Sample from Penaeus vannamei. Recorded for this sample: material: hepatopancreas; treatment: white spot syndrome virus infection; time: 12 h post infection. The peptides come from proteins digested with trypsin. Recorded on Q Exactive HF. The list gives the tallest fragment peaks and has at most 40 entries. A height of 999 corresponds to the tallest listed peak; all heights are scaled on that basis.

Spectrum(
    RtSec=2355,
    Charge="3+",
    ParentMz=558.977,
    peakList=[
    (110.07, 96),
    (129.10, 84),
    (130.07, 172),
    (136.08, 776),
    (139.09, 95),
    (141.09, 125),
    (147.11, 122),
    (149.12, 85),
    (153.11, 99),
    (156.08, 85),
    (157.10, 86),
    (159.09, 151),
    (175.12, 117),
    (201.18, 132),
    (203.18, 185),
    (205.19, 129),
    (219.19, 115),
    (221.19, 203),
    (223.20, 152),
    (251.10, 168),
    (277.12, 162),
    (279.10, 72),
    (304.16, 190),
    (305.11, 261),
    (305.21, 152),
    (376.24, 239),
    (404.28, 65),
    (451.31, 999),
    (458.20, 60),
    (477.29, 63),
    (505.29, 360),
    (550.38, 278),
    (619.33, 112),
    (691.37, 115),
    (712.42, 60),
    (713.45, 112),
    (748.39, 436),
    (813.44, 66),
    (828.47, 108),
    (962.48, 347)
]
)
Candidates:
#1 (+304.21)-AEWGVDYVK(+304.21): 99%
Formula: C64[13C]14H119N17[15N]2O21; Share of listed intensity explained: 59%; Bonds covered: 8 of 8; Measured neutral mass: 1673.909 Da; Order not fixed by the main ion series: none
Explained peaks:
m/z 129.10: int(GV-CO)
m/z 136.08: imm. Y
m/z 157.10: int(GV)
m/z 159.09: imm. W
m/z 251.10: int(DY-CO)
m/z 279.10: int(DY)
m/z 376.24: b1
m/z 451.31: y1
m/z 477.29: a2
m/z 505.29: b2
m/z 550.38: y2
m/z 691.37: b3
m/z 713.45: y3
m/z 748.39: b4
m/z 828.47: y4
m/z 962.48: b6